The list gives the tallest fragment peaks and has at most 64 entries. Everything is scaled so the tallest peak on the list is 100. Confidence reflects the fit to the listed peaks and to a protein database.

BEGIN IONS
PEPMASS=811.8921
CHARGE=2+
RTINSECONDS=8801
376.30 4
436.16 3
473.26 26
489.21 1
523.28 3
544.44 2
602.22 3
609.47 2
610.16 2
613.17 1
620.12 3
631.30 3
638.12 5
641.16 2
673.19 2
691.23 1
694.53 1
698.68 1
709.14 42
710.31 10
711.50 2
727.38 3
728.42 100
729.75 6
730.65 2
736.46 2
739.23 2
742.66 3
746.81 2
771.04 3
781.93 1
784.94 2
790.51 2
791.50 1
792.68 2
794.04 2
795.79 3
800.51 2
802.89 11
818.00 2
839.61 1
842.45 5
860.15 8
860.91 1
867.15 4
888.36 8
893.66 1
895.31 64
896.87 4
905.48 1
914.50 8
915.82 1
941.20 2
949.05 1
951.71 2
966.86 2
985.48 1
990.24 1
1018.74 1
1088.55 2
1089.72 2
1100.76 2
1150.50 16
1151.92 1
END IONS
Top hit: (ac)-MDFSDAWPGTPK(tmt)
Assignment confidence: 99%
Also possible: none
PTMs: acetylation on the N-terminus and a TMT 6/10/11-plex tag on K12; Explained intensity: 73%; Bonds covered: 8 of 11; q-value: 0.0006; Neutral mass: 1621.770 Da
Assignments: 728.42 y5, 895.31 b7, 709.14 b6, 473.26 y2, 1150.50 b10, 802.89 precursor-H2O^2, 710.31 b6 iso1, 914.50 y6, 638.12 b5, 376.30 y1, 436.16 b3, 523.28 b4, 620.12 b5-H2O, 631.30 y4

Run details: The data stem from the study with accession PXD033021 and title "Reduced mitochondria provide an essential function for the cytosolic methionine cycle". The sample was sourced from Paratrimastix pyriformis. Recorded for this sample: material: cells; tmt channels: differential centrifugation subcellular fractions (LOPIT). The digest was prepared with trypsin. Mass spectrometer Orbitrap Fusion, fragmentation CID. Low-resolution MS/MS; allow 0.5 m/z on fragment masses.